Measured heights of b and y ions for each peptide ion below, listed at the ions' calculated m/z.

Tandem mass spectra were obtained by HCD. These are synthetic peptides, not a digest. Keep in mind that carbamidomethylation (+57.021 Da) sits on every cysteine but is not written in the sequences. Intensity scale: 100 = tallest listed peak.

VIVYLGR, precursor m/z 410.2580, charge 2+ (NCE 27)
607.3562   100.0 [y5]
508.2878   30.0 [y4]
213.1598   24.0 [b2]
720.4403   9.0 [y6]
345.2245   8.0 [y3]
175.1190   2.0 [y1]
232.1404   2.0 [y2]
312.2282   2.0 [b3]
304.1818   1.0 [y5++]

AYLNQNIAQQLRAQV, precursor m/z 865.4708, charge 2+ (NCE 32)
913.5214   100.0 [y8]
235.1077   62.0 [b2]
473.2831   46.0 [y4]
1140.6484   38.0 [y10]
842.4843   36.0 [y7]
714.4257   30.0 [y6]
586.3671   27.0 [y5]
1026.6055   27.0 [y9]
1382.7499   18.0 [y12]
348.1918   16.0 [b3]
1268.7069   16.0 [y11]
462.2347   10.0 [b4]
590.2933   10.0 [b5]
704.3362   6.0 [b6]
817.4203   6.0 [b7]
246.1448   4.0 [y2]
1495.8340   4.0 [y13]
317.1819   3.0 [y3]
1413.7598   3.0 [b12]
888.4574   1.0 [b8]
1484.7969   1.0 [b13]

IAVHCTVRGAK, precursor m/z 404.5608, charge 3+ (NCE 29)
464.7427   100.0 [y8++]
549.7955   64.0 [y10++]
791.4193   41.0 [y7]
514.2769   29.0 [y9++]
185.1284   15.0 [b2]
396.2133   12.0 [y7++]
631.3886   12.0 [y6]
147.1128   6.0 [y1]
928.4781   6.0 [y8]
530.3409   3.0 [y5]
431.2725   2.0 [y4]
533.2847   2.0 [b10++]

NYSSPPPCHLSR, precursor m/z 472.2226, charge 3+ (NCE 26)
482.2451   100.0 [y8++]
433.7187   40.0 [y7++]
866.4301   26.0 [y7]
769.3774   14.0 [y6]
278.1135   13.0 [b2]
525.7611   11.0 [y9++]
385.1923   9.0 [y6++]
963.4829   7.0 [y8]
569.2771   6.0 [y10++]
365.1456   3.0 [b3]
175.1190   2.0 [y1]
262.1510   2.0 [y2]
375.2350   2.0 [y3]
512.2939   2.0 [y4]
672.3246   1.0 [y5]

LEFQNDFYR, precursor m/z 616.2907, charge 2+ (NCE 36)
989.4476   100.0 [y7]
714.3206   74.0 [y5]
485.2507   63.0 [y3]
243.1339   60.0 [b2]
175.1190   43.0 [y1]
842.3792   40.0 [y6]
1118.4901   27.0 [y8]
600.2776   22.0 [y4]
338.1823   20.0 [y2]

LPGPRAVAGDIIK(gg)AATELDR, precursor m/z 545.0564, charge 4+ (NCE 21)
688.7114   100.0 [y19+++]
656.3605   48.0 [y18+++]
524.3009   27.0 [b11++]
704.3574   26.0 [y6]
633.3203   25.0 [y5]
468.2770   24.0 [b13+++]
515.6351   22.0 [b15+++]
775.3945   22.0 [y7]
509.2698   16.0 [y8++]
467.7589   14.0 [b10++]
491.9561   14.0 [b14+++]
580.8430   14.0 [b12++]
211.1441   12.0 [b2]
565.8118   12.0 [y9++]
532.2725   9.0 [y4]
743.8966   9.0 [y13++]
934.5105   9.0 [b10]
403.2299   8.0 [y3]
290.1459   7.0 [y2]
622.3539   7.0 [y10++]
317.1638   6.0 [y5++]
701.9119   5.0 [b13++]
1047.5946   5.0 [b11]
175.1190   4.0 [y1]

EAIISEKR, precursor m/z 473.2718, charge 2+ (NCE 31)
519.2885   100.0 [y4]
632.3726   82.0 [y5]
201.0870   34.0 [b2]
745.4567   25.0 [y6]
175.1190   15.0 [y1]
314.1711   15.0 [b3]
316.6899   14.0 [y5++]
373.2320   14.0 [y6++]
303.2139   11.0 [y2]
432.2565   11.0 [y3]
408.7505   7.0 [y7++]
260.1479   3.0 [y4++]
816.4938   3.0 [y7]

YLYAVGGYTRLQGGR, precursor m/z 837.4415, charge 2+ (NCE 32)
277.1547   100.0 [b2]
440.2180   60.0 [b3]
175.1190   40.0 [y1]
511.2551   40.0 [b4]
699.3679   40.0 [y13++]